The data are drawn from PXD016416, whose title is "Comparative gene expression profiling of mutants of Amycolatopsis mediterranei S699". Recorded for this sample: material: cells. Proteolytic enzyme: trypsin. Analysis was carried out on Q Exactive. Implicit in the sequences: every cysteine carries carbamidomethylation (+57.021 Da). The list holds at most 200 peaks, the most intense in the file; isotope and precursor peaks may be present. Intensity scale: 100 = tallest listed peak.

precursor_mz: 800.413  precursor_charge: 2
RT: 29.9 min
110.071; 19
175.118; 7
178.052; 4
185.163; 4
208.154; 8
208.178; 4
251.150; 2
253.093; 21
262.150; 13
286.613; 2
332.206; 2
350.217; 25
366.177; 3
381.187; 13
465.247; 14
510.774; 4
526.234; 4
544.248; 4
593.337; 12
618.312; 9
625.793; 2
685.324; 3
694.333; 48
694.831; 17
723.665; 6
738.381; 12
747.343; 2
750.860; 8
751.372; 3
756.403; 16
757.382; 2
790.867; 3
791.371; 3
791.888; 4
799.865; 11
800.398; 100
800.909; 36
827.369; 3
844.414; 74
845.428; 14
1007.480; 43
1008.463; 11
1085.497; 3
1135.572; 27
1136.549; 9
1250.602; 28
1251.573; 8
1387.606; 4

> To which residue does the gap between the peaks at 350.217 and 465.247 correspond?
With a residue mass of 115.027, aspartate (D) matches the gap of 115.030.

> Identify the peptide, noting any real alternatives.
VLHDKYPELNESR, firm, 99%

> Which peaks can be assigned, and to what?
imm(H) at 110.07; y1+ at 175.12; a2+ at 185.16; int. LH at 251.15; int. HD at 253.09; y2+ at 262.15; b3-H2O+ at 332.21; b3+ at 350.22; int. LHD at 366.18; int. HDK at 381.19; b4+ at 465.25; int. HDKY at 544.25; b5+ at 593.34; y5+ at 618.31; y10++ at 625.79; y11-H2O++ at 685.32; y11++ at 694.33; y11++ 13C at 694.83; b6-H2O+ at 738.38; y12++ at 750.86; b6+ at 756.40; parent-NH3++ at 791.89; y7+ at 844.41; y8+ at 1007.48; y9+ at 1135.57; y10+ at 1250.60

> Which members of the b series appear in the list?
b3, b4, b5 and b6.

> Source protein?
Elongation factor Tu (tuf, A0A9R0NR97), residues 35 to 47.

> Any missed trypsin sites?
1 in total, after K5.

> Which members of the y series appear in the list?
y1, y2, y5, y7, y8, y9, y10, y11 and y12.